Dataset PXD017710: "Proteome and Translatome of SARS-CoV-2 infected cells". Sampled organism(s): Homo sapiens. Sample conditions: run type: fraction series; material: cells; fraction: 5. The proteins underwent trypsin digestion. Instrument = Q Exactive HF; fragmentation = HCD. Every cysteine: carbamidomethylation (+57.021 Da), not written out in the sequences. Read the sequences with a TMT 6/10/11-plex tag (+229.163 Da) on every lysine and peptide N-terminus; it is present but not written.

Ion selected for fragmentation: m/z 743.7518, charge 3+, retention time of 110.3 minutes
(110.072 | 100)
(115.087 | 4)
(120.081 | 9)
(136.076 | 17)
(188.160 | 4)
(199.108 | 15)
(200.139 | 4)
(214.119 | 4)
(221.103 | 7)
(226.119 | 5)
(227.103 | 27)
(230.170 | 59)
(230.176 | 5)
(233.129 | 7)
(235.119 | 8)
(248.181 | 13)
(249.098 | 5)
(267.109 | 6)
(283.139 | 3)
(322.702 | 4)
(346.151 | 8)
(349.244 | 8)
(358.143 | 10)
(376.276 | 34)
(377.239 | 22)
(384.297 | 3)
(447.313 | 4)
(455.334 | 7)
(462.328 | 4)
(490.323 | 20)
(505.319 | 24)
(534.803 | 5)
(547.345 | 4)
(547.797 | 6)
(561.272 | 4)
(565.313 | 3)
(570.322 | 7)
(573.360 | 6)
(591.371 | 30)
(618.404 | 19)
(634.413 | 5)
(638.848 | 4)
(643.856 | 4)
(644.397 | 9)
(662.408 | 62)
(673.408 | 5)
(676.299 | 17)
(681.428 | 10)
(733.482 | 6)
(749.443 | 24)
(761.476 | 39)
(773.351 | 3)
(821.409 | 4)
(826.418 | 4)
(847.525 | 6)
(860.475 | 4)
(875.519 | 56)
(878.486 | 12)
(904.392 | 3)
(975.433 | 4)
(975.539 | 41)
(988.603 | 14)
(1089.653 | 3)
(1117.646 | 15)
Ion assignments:
- y1, 376.28
- y2, 505.32
- y3, 618.40
- y4, 749.44
- y5, 878.49
- y6, 975.54
- b1, 377.24
- b2, 490.32
- b3, 591.37
- b4, 662.41
- b5, 761.48
- b6, 875.52
- b7, 988.60
- b8, 1117.65
- y5-H2O, 860.48
- y7-H2O²⁺, 547.80
- b3-H2O, 573.36
- b4-H2O, 644.40
- a1, 349.24
- a2, 462.33
- a4, 634.41
- a5, 733.48
- a6, 847.53
- a8, 1089.65
- int. PE-CO, 199.11
- int. VN, 214.12
- int. PE, 227.10
- int. HP, 235.12
- int. EH-H2O, 249.10
- int. EH, 267.11
- int. PEM, 358.14
- H immonium, 110.07
- F immonium, 120.08
- whole tag, 230.17
Candidate: FLTAVNLEHPEMLEK
Posterior probability: 0.99
Monoisotopic mass: 2228.2281 Da
Bond coverage: 14 of 14
Species: Homo sapiens